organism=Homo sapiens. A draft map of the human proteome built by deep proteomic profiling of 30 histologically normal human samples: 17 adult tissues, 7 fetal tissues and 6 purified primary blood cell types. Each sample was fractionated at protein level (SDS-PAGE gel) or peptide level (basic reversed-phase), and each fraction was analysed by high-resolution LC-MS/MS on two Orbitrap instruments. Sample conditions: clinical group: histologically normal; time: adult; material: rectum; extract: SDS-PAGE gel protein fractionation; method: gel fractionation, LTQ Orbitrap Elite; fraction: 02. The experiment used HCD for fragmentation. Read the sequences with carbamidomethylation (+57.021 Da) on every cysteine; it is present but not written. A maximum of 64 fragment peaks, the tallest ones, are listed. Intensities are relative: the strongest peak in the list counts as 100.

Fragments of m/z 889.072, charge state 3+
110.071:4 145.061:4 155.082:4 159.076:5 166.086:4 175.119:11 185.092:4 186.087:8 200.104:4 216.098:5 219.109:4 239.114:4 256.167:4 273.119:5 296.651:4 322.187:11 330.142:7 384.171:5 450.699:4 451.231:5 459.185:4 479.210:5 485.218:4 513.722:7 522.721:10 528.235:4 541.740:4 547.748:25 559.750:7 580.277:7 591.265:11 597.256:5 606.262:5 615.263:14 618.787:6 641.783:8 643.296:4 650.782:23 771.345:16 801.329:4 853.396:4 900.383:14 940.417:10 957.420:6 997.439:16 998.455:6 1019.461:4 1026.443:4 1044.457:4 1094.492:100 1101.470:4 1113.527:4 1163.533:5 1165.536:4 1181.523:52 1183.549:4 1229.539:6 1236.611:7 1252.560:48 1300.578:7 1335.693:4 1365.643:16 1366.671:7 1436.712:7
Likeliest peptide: VM(+15.99)HTSAGAEGSGQALASPGSCLEEFR
Certainty: 99%
PTMs: oxidation on M2 | Elemental formula: C109H173N33O41S2 | Calculated monoisotopic mass: 2664.1908 Da
Ion assignments:
Imm-H	110.071
internal GS	145.061
internal PG	155.082
internal SA	159.076
y1	175.119
internal SP	185.092
internal GQ	186.087
internal QA	200.104
internal SAG	216.098
internal HT	239.114
internal ALA	256.167
internal SGQ	273.119
y2	322.187
internal GSGQ	330.142
b3	384.171
b9(2+)	450.699
y3	451.231
b10(2+)	479.210
b4	485.218
b11-18(2+)	513.722
b11(2+)	522.721
y9(2+)	547.748
y4	580.277
y10(2+)	591.265
b13-18(2+)	606.262
b13(2+)	615.263
b14-18(2+)	641.783
b6	643.296
b14(2+)	650.782
b8	771.345
y6	853.396
b9	900.383
y7	940.417
b10	957.420
y8	997.439
b11-18	1026.443
b11	1044.457
y9	1094.492
b12	1101.470
y10-18	1163.533
y10	1181.523
b13	1229.539
y11	1252.560
b14	1300.578
y12	1365.643